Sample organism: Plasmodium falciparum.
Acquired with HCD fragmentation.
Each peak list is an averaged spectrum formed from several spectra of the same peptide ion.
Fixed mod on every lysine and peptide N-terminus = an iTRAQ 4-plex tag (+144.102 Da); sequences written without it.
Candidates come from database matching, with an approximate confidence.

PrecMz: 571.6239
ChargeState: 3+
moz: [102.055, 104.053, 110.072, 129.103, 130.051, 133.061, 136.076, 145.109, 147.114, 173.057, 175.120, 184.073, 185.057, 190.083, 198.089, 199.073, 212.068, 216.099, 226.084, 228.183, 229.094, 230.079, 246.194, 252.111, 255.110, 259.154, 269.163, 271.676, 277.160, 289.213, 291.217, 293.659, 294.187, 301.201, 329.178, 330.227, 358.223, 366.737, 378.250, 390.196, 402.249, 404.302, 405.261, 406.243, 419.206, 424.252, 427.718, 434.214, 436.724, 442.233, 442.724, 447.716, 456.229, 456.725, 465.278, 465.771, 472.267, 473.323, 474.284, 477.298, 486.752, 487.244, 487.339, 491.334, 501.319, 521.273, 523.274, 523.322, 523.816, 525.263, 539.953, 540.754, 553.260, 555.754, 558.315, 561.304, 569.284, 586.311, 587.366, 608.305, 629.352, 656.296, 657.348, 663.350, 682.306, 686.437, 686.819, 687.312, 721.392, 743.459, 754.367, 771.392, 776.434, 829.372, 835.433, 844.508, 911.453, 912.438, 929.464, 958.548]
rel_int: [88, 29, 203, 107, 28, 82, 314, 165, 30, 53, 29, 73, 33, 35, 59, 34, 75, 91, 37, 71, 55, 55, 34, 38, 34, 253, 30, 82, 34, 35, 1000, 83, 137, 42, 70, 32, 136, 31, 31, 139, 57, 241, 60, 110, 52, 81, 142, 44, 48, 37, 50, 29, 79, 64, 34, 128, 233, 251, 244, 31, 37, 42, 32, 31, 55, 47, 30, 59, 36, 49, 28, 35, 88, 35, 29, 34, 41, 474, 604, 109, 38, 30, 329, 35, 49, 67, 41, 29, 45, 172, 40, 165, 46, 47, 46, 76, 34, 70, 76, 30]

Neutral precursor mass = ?
In daltons, 1711.850, from (m/z − 1.00728) × 3.

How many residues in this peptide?
Peptide length = 13 residues.

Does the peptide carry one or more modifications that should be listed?
Yes. Present: phosphorylation on S11.

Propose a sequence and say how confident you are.
NVNNANTGVNS(ph)LK
Assignment confidence: firm, 99%
Alternative assignments: none close

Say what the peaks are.
145.109 whole tag, 198.089 int NT-H2O, 216.099 int NT, 229.094 int NN, 259.154 b1, 291.217 y1, 294.187 y4-H3PO4++, 330.227 a2, 358.223 b2, 404.302 y2, 472.267 b3, 473.323 y3-H3PO4, 558.315 a4, 569.284 b4-NH3, 586.311 b4, 587.366 y4-H3PO4, 629.352 a5, 657.348 b5, 686.437 y5-H3PO4, 743.459 y6-H3PO4, 754.367 b6-NH3, 771.392 b6, 844.508 y7-H3PO4, 911.453 b8-H2O, 912.438 b8-NH3, 929.464 b8, 958.548 y8-H3PO4

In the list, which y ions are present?
y1 and y2.

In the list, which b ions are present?
b1, b2, b3, b4, b5, b6 and b8.

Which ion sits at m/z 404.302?
m/z 404.302 represents y2, namely the last 2 residues (LK), charge 1+.